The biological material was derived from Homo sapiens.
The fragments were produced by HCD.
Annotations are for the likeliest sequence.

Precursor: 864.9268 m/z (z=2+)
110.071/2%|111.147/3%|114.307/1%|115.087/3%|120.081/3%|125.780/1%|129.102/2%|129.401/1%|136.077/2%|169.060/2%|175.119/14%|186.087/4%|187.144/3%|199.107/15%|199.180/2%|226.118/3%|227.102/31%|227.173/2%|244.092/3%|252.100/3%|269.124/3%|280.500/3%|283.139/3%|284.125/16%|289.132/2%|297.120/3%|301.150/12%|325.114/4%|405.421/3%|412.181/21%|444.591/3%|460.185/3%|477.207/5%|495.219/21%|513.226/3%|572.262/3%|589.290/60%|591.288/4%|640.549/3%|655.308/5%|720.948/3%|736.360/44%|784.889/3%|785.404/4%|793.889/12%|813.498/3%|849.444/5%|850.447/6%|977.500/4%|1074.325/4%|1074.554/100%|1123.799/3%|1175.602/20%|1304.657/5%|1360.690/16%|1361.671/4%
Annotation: y1 at 175.119 | y4 at 589.290 | y5 at 736.360 | y6 at 849.444 | y7 at 977.500 | y8 at 1074.554 | y9 at 1175.602 | y11 at 1360.690 | y13^2 at 793.889 | b7 at 655.308 | y2-NH3 at 289.132 | y4-NH3 at 572.262 | y13-H2O^2 at 784.889 | a2 at 115.087 | internal-GQ at 186.087 | internal-TP at 199.107 | internal-PQ at 226.118 | internal-PE at 227.102 | internal-PEG at 284.125 | internal-PEGQ at 412.181 | internal-PEGQT at 513.226 | immonium F at 120.081
Proposed peptide: AAPEGQTPQIFPWMR (firm, 99%)
Theoretical neutral mass: 1727.8454 Da
Mass error: -3.6 ppm
Matched intensity: 75%
Backbone bonds with an ion: 9 of 14
Source protein: Homeobox protein Hox-B5 (HOXB5, P09067)
Protein positions: 167-181
Organism: Homo sapiens
Stretches of unproven order: P3-E4, G5-Q6, P12-M14